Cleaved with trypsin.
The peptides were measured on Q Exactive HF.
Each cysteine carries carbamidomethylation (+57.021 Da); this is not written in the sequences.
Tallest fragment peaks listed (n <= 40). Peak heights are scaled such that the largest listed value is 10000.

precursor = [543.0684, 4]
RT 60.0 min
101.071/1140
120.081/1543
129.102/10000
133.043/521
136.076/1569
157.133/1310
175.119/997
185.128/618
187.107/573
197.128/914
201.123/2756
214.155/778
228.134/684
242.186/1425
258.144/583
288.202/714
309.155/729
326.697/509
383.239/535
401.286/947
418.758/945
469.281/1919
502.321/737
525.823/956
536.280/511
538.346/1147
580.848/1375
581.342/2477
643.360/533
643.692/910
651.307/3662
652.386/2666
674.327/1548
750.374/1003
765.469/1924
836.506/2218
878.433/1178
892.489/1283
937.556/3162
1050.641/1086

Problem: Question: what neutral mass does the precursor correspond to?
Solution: M = (m/z − 1.00728) × 4 = 2168.244 Da.

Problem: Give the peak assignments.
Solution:
- 175.119: y1
- 288.202: y2
- 401.286: y3
- 538.346: y4
- 652.386: y5
- 326.697: y5(2+)
- 765.469: y6
- 383.239: y6(2+)
- 836.506: y7
- 418.758: y7(2+)
- 937.556: y8
- 469.281: y8(2+)
- 1050.641: y9
- 525.823: y9(2+)
- 643.360: y17(3+)
- 242.186: b2
- 892.489: b8
- 580.848: y10-H2O(2+)
- 581.342: y10-NH3(2+)
- 157.133: internal AI-CO
- 185.128: internal AI
- 228.134: internal NL
- 309.155: internal PPN
- 536.280: internal PPNLN
- 651.307: internal PPNLND
- 101.071: imm Q
- 643.692: y17(3+) 13C

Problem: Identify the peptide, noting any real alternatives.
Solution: IKPPNLNDVQLTAINHLIR
Estimated probability: 99%
Also possible: n/a

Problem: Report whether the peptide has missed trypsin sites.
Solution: None present.

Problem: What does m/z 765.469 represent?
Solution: m/z 765.469 = y6; the last 6 residues (INHLIR), charge 1+.

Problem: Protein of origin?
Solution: Uncharacterized protein LOC116301932 (LOC116301932, A0A6P8IJP1, Actinia tenebrosa), residues 302 to 320.

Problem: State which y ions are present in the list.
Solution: y1, y2, y3, y4, y5, y6, y7, y8, y9 and y17.